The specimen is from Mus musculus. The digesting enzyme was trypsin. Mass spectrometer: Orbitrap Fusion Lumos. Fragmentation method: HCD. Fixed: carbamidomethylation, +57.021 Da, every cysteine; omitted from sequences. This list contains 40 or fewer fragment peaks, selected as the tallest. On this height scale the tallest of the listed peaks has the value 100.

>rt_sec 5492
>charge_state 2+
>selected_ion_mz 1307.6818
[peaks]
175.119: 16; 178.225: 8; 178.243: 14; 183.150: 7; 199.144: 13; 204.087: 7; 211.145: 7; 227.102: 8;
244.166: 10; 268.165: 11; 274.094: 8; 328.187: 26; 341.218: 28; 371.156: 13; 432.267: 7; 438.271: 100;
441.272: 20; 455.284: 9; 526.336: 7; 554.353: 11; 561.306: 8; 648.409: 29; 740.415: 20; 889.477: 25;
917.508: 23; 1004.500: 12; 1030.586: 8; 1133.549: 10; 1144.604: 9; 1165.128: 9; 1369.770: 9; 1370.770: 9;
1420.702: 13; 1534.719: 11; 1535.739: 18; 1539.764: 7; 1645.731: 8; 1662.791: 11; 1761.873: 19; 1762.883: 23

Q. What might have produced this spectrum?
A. VVELLADIVQNSSLEDSQIEKER (firm)

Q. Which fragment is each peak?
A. 175.119 [y1] | 199.144 [b2] | 328.187 [b3] | 341.218 [int(IVQ)] | 441.272 [b4] | 455.284 [int(VELL)] | 554.353 [b5] | 561.306 [y4] | 740.415 [b7] | 889.477 [y7] | 1004.500 [y8] | 1133.549 [y9] | 1420.702 [y12] | 1534.719 [y13] | 1662.791 [y14] | 1761.873 [y15] | 1762.883 [y15 M+1]

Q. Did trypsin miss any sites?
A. 1 skipped, after K21.

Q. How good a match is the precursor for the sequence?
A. The m/z should be 1307.6821 in theory, so the error is -0.3 ppm.

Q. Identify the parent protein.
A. Cytochrome b-c1 complex subunit 1, mitochondrial (Uqcrc1, Q9CZ13), residues 143 to 165.